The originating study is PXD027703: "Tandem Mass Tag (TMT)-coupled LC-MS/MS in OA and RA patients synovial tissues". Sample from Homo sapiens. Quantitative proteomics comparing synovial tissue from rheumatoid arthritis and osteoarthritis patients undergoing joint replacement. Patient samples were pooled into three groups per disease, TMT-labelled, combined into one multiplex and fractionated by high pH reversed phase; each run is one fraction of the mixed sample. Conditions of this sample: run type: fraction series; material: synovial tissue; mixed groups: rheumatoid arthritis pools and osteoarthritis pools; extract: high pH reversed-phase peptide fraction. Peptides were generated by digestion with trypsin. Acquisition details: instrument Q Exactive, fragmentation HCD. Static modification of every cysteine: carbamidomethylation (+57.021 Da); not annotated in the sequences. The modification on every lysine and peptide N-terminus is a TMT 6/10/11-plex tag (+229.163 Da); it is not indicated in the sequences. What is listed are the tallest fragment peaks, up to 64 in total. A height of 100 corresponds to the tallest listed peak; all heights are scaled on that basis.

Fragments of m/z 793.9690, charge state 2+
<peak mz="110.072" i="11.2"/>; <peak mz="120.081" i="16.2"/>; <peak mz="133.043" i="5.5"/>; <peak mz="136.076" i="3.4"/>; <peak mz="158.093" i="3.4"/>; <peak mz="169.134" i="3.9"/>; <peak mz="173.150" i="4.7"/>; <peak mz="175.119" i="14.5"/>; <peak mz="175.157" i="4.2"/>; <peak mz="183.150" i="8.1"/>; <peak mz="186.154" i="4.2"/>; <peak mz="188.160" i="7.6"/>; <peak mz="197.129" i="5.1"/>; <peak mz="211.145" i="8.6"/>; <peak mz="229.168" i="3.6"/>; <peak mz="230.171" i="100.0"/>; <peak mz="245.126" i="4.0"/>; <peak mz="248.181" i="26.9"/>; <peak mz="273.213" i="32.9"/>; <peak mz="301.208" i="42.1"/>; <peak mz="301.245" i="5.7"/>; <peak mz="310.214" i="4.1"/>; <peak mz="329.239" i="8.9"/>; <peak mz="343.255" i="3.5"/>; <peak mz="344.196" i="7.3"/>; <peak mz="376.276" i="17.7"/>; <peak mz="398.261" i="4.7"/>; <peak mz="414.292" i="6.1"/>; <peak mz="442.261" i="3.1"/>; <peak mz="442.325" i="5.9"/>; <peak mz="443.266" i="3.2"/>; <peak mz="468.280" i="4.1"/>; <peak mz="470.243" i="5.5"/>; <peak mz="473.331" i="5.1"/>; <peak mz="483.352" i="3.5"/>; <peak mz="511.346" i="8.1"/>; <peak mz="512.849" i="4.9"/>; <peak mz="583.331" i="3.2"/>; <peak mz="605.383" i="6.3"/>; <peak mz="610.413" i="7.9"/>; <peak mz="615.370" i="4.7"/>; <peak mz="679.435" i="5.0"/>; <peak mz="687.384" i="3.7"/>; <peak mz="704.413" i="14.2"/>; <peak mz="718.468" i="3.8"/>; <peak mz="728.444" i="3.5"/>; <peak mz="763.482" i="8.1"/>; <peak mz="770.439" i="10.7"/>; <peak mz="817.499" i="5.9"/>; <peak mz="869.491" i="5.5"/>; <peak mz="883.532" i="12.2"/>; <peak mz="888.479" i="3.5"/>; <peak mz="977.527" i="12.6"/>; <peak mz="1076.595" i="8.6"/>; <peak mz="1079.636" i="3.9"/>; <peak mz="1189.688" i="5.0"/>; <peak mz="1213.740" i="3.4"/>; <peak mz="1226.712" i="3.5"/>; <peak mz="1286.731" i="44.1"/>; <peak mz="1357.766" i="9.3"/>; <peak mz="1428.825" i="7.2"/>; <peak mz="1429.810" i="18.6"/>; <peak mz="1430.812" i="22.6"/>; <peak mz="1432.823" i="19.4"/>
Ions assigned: y1 = 175.12; y6 = 704.41; y7 = 817.50; y8 = 977.53; y9 = 1076.60; y10 = 1189.69; y11 = 1286.73; b1 = 301.21; b2 = 398.26; b3 = 511.35; b4 = 610.41; b5 = 770.44; b6 = 883.53; b8 = 1079.64; b9 = 1226.71; y1-NH3 = 158.09; y2-NH3 = 245.13; y3-NH3 = 344.20; y6-NH3 = 687.38; a1 = 273.21; a3 = 483.35; internal PV-CO = 169.13; internal PL-CO = 183.15; internal PV = 197.13; internal PL = 211.15; internal PLV = 310.21; internal PVFV = 443.27; internal PLVC = 470.24; internal PLVCL = 583.33; Imm-F = 120.08; Imm-C(cam) = 133.04; whole tag = 230.17
Assignment: APLVCLPVFVSR
Probability: 99%
Mods: only the fixed ones | Mass error: +1.1 ppm | Intensity explained: 62% | Bonds covered: 9 of 11 | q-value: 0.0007 | Organism: Homo sapiens | Order taken from the database: P7-V8, V10-S11